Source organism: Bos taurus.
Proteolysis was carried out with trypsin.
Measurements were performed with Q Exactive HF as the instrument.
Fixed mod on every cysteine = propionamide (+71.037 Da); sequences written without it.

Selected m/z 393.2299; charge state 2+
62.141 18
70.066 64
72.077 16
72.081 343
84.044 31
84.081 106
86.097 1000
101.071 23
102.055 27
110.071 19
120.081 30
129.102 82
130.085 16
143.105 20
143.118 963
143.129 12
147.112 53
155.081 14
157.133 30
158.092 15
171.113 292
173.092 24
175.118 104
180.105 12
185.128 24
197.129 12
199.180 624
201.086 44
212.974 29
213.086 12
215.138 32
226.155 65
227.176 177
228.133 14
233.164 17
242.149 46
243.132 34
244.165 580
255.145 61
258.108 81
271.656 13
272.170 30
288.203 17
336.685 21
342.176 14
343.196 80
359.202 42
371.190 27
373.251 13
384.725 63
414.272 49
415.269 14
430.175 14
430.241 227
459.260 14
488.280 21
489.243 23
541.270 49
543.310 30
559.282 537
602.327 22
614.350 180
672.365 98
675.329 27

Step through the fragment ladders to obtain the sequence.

The neutral mass of the precursor (m/z 393.2299, 2+) is 784.445 Da.

Series: y; read from: C-terminus; start: water plus a proton (19.018):
y1 175.118: +156.100 = R
y2 272.170: +97.052 = P
y3 359.202: +87.032 = S
y4 430.241: +71.039 = A
y5 559.282: +129.041 = E
y6 672.365: +113.083 = L/I
From the final y ion to the full peptide (MH+): 113.09 = L/I

The peptide comes out as LLEASPR, calculated mass 784.444 Da. These steps cannot tell L from I.

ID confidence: 99%
Fragment ions: 70.066 (imm. P); 84.044 (imm. E-H2O); 86.097 (imm. L/I); 102.055 (imm. E); 158.092 (y1-NH3); 173.092 (int(EA-CO)); 175.118 (y1); 199.180 (a2); 201.086 (int(EA)); 215.138 (int(LE-CO)); 227.176 (b2); 243.132 (int(LE)); 255.145 (y2-NH3); 272.170 (y2); 336.685 (y6++); 342.176 (y3-NH3); 359.202 (y3); 430.241 (y4); 541.270 (y5-H2O); 559.282 (y5); 672.365 (y6)